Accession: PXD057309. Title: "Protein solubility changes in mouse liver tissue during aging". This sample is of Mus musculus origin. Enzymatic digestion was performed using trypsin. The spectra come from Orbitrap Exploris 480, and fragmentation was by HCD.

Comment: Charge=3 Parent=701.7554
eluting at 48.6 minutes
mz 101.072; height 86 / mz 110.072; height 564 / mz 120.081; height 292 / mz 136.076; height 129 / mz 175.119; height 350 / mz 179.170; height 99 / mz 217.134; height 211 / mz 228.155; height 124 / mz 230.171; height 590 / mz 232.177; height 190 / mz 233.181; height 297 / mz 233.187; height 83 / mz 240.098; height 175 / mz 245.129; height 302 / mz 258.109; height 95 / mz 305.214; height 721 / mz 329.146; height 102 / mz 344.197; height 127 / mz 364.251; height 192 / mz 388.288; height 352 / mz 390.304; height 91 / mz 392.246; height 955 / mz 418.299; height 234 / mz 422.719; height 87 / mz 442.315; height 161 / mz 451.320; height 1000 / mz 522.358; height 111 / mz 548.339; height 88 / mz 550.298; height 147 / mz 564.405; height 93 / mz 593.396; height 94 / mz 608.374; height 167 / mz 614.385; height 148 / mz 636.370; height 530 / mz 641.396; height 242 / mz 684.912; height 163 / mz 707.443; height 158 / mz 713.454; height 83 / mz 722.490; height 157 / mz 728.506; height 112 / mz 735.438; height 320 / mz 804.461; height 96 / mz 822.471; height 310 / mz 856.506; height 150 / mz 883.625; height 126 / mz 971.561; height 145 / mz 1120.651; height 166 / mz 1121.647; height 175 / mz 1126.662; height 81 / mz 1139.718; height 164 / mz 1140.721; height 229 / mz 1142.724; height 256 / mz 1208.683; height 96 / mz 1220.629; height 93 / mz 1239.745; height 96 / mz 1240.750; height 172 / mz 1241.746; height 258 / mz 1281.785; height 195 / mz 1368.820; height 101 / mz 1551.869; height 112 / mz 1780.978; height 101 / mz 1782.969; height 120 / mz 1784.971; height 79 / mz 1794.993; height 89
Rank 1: [+304.2071]-SPFVSPWDK[+304.2071]K[+304.2071]
Estimated probability: 99%
PTMs: a TMTpro tag on the N-terminus, a TMTpro tag on K9 and a TMTpro tag on K10
Theoretical neutral mass: 2102.2346 Da
Precursor error: +4.6 ppm
Bonds covered: 6 of 9
Protein match: Putative ATP-dependent RNA helicase DHX57 (Dhx57, Q6P5D3)
Position in protein: 1097-1106
Species: Mus musculus
Observed mass: 2102.244 Da
Stretches of unproven order: P2-F3, P6-D8
Peak annotations: [(120.081, "F immonium"), (305.214, "intact tag"), (344.197, "int(PFV)"), (364.251, "a1"), (392.246, "b1"), (442.315, "y2++"), (451.320, "y1"), (608.374, "a3"), (636.370, "b3"), (641.396, "y5++"), (684.912, "y6++"), (707.443, "a4"), (735.438, "b4"), (804.461, "b5-H2O"), (822.471, "b5"), (856.506, "y9++"), (883.625, "y2"), (1220.629, "b8"), (1281.785, "y5"), (1368.820, "y6")]